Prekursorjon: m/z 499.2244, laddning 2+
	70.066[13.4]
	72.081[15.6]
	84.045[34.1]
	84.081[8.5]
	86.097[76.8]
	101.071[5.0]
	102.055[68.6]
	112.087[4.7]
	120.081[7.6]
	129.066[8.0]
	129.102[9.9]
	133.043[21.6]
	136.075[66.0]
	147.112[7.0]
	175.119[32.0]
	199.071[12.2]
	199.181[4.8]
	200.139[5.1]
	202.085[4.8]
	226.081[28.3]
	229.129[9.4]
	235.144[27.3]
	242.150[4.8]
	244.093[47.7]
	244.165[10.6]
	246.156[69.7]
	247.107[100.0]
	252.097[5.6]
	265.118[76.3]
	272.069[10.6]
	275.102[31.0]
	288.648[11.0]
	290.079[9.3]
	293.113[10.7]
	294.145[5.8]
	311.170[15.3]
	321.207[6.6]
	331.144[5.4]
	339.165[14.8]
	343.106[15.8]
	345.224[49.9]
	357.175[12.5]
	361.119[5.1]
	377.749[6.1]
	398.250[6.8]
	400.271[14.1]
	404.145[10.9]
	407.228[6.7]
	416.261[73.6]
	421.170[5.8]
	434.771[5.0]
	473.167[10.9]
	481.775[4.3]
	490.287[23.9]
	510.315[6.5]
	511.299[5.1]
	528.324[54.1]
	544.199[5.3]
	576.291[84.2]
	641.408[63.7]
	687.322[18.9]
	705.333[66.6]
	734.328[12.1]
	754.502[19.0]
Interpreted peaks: 175.119 (y1), 246.156 (y2), 345.224 (y3), 416.261 (y4), 576.291 (y5), 288.648 (y5++), 705.333 (y6), 293.113 (b2), 229.129 (y2-NH3), 398.250 (y4-H2O), 687.322 (y6-H2O), 275.102 (b2-H2O), 404.145 (b3-H2O), 102.055 (a1), 265.118 (a2), 242.150 (internal AVA), 272.069 (internal EC(cam)-H2O), 290.079 (internal EC(cam)), 331.144 (internal C(cam)AV), 343.106 (internal EC(cam)A-H2O), 361.119 (internal EC(cam)A), 72.081 (immonium V), 84.045 (immonium E-H2O), 112.087 (immonium R-NH3), 133.043 (immonium C(cam)), 136.075 (immonium Y)
Peptide: EYEC(cam)AVAR (99%)
Modifications: carbamidomethylation on C4
Formula: C41H64N12O15S
Mass error: +0.8 ppm
Matched intensity: 54%
From protein: Reticulon-like protein (TGGT1_226430, A0A125YHI4)
Residues: 14-21
Organism: Toxoplasma gondii
Measured neutral mass: 996.434 Da
Residues the ladder does not order: E1-Y2

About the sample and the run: The sample analysed here came from Toxoplasma gondii GT1. Cleavage enzyme: trypsin. Acquisition instrument: Q Exactive Plus.